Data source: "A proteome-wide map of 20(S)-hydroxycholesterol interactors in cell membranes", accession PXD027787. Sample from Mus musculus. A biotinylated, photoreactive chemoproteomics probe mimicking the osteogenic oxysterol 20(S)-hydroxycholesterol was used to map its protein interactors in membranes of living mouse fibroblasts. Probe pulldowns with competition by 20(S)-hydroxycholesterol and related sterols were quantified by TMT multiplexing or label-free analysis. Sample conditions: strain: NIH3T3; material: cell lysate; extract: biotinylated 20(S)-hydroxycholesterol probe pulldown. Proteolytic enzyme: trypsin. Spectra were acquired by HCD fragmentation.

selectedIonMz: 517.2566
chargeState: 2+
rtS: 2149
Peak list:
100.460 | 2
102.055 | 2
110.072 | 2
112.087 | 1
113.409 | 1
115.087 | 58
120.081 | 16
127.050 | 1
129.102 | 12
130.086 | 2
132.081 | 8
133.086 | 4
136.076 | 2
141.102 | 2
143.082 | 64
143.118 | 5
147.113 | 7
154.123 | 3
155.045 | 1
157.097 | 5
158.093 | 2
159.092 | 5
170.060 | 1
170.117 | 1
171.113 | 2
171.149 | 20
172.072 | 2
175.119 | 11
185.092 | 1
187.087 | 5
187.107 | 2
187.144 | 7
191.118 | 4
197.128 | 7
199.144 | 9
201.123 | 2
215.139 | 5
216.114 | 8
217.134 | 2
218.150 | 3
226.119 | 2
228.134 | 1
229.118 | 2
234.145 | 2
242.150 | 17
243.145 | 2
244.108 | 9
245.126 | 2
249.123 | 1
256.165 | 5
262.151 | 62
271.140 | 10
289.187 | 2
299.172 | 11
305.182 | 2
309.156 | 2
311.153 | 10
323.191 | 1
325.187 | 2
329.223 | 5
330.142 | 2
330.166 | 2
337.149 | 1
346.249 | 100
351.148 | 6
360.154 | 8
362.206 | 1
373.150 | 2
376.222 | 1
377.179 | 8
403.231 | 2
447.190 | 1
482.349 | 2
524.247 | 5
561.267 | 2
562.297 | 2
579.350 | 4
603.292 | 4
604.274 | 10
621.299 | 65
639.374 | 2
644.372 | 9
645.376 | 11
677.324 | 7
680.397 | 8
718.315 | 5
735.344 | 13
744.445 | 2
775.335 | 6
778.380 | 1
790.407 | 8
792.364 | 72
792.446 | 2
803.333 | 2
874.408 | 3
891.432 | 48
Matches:
1) [Carbamyl]-VVGNPFDSR | 90%
Modified residues: carbamylation on the N-terminus
Molecular formula: C44H68N14O15
Monoisotopic mass: 1032.4989 Da
Precursor error: -0.2 ppm
Share of listed intensity explained: 61%
Bonds covered: 8 of 8
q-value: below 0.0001
Organism: Mus musculus
Observed mass: 1032.499 Da
Order not shown by the fragments: none
Marked peaks: y1 (175.119) | y2 (262.151) | y3 (377.179) | y4 (524.247) | y5 (621.299) | y5 2+ (311.153) | y6 (735.344) | y7 (792.364) | y8 (891.432) | b1 (143.082) | b2 (242.150) | b3 (299.172) | y1-NH3 (158.093) | y2-NH3 (245.126) | y3-NH3 (360.154) | y5-H2O (603.292) | y5-NH3 (604.274) | y6-NH3 (718.315) | y7-NH3 (775.335) | y8-NH3 (874.408) | a1 (115.087) | internal VG-CO (129.102) | internal VG (157.097) | internal GN (172.072) | internal VGN (271.140) | internal PFDS (447.190) | immonium R-NH3 (112.087) | immonium F (120.081)